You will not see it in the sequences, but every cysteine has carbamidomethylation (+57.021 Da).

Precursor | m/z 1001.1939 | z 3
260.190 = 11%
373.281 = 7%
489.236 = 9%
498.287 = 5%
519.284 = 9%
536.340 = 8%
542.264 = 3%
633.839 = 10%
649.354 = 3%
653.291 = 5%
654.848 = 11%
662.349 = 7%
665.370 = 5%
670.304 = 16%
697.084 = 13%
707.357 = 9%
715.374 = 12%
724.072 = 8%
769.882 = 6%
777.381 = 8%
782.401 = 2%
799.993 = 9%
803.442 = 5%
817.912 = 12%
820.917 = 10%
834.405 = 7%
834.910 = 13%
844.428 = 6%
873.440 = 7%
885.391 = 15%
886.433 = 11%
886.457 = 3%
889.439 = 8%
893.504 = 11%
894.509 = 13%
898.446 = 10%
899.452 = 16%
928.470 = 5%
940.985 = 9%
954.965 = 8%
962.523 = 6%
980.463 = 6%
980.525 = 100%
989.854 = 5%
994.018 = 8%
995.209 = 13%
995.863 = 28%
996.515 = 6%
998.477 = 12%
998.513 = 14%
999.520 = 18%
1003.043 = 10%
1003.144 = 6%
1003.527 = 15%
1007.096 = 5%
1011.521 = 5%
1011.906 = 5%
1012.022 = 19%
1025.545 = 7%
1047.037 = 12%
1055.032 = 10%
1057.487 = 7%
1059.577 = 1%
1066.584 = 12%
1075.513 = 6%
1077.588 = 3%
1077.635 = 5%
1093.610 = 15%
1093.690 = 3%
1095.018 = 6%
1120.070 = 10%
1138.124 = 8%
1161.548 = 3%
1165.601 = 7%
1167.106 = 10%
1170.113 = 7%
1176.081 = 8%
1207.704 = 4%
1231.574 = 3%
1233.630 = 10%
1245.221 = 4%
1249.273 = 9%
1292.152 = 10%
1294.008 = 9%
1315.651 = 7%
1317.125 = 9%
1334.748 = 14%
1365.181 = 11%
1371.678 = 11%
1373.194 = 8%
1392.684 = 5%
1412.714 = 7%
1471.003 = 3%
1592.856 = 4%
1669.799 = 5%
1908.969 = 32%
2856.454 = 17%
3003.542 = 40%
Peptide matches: {"KYETLSYLPDLSQEQLLSEVEYLLK": "90%"}
Formula: C138H217N29O45
Matched intensity: 37%
Cleavages seen: 11 of 24
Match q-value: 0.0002
Labelled peaks: y3 (373.281) | y4 (536.340) | y7 (893.504) | y8 (980.525) | y9 (1093.610) | y11 (1334.748) | b8 (998.513) | b11^2 (662.349) | b13^2 (769.882) | b14^2 (834.405) | b15^2 (898.446) | b16 (1908.969) | b16^2 (954.965) | b17^2 (1011.521) | b18^2 (1055.032) | b21^2 (1233.630) | b23^2 (1371.678) | y8-H2O (962.523) | y17-NH3^2 (994.018) | y24-NH3 (2856.454) | b12-H2O (1392.684) | b15-H2O^2 (889.439) | parent-H2O^3 (995.209) | internal PDLSQE (670.304) | b14^2+i (834.910)

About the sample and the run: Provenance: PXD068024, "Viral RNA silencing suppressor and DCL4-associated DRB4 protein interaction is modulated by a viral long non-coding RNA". The sample analysed here came from Nicotiana benthamiana. Recorded for this sample: material: leaf; treatment: TurboID-EYFP-p14 (bait); extract: streptavidin enrichment of biotinylated proteins; dose: 200 µM biotin; time: 40 h post-infiltration plus 6 h biotin; method: timsTOF Pro 2, DDA. Proteins were subjected to digestion with trypsin.